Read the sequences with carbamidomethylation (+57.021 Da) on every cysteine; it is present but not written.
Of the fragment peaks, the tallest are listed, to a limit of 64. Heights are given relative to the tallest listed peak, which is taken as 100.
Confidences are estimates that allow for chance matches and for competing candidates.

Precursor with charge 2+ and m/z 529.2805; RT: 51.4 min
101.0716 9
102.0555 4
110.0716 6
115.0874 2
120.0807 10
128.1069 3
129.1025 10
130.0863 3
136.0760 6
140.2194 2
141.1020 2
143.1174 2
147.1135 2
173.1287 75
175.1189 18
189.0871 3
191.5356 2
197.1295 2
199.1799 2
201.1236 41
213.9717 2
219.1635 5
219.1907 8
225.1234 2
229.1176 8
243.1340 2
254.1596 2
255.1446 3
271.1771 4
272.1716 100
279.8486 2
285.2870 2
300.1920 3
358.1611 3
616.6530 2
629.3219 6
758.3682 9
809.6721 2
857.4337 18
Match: TVVEELDPR
Probability correct: 50%
Other candidates: TVVEEIDPR, 50%
Labelled peaks for the leading candidate:
175.1189 → y1
272.1716 → y2
629.3219 → y5
758.3682 → y6
857.4337 → y7
201.1236 → b2
300.1920 → b3
254.1596 → y2-H2O
255.1446 → y2-NH3
173.1287 → a2
225.1234 → int. EL-H2O
229.1176 → int. VE
243.1340 → int. EL
358.1611 → int. VEE
102.0555 → imm E

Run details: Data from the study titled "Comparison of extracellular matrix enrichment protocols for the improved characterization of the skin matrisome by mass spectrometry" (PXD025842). The material is from Mus musculus. Sample details: material: back skin; extract: enzymatic decellularization (phospholipase A2). The peptides result from digestion with trypsin. Recorded on Q Exactive HF.